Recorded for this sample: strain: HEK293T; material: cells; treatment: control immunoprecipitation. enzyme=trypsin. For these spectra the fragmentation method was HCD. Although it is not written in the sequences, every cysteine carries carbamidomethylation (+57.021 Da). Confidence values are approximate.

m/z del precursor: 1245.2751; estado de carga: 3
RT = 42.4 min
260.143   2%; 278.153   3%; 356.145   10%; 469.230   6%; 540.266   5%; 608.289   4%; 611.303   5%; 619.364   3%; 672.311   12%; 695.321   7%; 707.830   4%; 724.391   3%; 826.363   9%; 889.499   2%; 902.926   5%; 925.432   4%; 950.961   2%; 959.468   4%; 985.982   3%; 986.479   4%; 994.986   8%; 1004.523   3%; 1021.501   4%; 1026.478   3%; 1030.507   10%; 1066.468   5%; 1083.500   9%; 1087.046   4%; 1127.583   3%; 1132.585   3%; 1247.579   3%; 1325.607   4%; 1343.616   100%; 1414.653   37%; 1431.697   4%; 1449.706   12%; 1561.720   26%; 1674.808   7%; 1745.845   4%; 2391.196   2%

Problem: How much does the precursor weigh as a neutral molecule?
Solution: 3732.803 Da [(m/z − 1.00728) × 3].

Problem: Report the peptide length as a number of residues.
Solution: It contains 35 residues.

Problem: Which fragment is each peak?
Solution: y2 at 278.153, y5 at 608.289, y6 at 695.321, y7 at 826.363, y8 at 925.432, y9 at 1026.478, y10 at 1083.500, y12 at 1343.616, y12 2+ at 672.311, y13 at 1414.653, y13 2+ at 707.830, y14 at 1561.720, y15 at 1674.808, y16 at 1745.845, b2 at 260.143, b5 at 619.364, b8 at 889.499, b9 at 1004.523, b11 at 1132.585, b14 at 1449.706, b17 2+ at 902.926, b18 2+ at 959.468, b19 2+ at 994.986, b20 2+ at 1030.507, b21 2+ at 1087.046, b23 at 2391.196, y10-NH3 at 1066.468, y12-H2O at 1325.607, b14-H2O at 1431.697, b18-NH3 2+ at 950.961, b19-H2O 2+ at 985.982, b19-NH3 2+ at 986.479, b20-H2O 2+ at 1021.501, PEE internal at 356.145, PEEL internal at 469.230, PEELA internal at 540.266, PEELAA internal at 611.303

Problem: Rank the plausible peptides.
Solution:
* MKIFVGNVDGADTTPEELAALFAPYGTVMSCAVMK (prob. 99%)

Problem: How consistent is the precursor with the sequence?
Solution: The calculated m/z is 1245.2710, so the error is +3.3 ppm.

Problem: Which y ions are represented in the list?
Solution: y2, y5, y6, y7, y8, y9, y10, y12, y13, y14, y15 and y16.